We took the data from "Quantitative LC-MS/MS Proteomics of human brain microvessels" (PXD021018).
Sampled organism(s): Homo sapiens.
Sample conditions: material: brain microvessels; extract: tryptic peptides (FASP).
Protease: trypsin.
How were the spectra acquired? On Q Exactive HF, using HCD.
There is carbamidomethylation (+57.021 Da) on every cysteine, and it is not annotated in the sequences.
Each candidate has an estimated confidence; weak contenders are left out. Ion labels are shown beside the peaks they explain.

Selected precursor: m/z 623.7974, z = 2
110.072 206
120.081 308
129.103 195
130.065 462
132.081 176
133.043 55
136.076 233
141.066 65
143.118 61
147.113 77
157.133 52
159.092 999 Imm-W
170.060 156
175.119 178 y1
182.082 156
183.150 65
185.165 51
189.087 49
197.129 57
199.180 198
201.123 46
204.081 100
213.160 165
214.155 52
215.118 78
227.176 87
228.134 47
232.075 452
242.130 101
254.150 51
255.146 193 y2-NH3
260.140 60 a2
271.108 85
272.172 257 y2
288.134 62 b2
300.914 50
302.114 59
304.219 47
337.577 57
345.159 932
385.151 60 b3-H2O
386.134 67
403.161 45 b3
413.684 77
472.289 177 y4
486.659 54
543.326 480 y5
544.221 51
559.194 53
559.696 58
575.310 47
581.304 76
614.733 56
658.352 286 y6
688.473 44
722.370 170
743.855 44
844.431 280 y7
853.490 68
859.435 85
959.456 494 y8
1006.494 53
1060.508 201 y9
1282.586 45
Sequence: WTDWDASLPR 99%
PTMs: none
Chemical formula: C57H79N15O17
Precursor error: +1.9 ppm
Cleavages seen: 8 of 9
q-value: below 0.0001
Protein: Prolow-density lipoprotein receptor-related protein 1 (LRP1, Q07954)
Position in protein: 1403-1412
Observed mass: 1245.580 Da
Order not fixed by the main ion series: S7-L8